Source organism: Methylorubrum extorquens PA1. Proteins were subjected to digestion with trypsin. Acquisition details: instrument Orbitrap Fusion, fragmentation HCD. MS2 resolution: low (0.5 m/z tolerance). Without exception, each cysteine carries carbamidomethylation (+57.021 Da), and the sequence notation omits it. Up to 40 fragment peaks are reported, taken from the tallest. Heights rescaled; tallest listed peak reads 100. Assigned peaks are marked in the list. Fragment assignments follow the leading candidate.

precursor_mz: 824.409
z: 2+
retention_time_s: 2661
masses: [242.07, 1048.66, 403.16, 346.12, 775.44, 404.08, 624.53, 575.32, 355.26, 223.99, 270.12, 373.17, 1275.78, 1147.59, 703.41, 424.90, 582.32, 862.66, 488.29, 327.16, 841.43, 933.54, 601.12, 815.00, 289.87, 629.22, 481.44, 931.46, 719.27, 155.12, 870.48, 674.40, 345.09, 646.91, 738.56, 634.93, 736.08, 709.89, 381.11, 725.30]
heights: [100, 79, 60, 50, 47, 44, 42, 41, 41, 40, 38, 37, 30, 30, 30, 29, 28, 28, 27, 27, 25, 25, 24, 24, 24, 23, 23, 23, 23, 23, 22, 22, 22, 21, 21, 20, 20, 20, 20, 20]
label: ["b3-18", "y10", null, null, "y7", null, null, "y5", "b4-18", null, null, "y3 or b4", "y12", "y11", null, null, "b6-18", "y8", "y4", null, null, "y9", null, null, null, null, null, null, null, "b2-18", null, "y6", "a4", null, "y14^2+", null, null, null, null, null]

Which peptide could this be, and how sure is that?
ATSIQVDASTVSDPEK
Conf.: 99%

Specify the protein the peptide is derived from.
LemA family protein (BK022_00730, A0A1S1P5F0), residues 94 to 109 (other genes whose proteins hold it: 2).

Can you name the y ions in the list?
y4, y5, y6, y7, y8, y9, y10, y11, y12 and y14.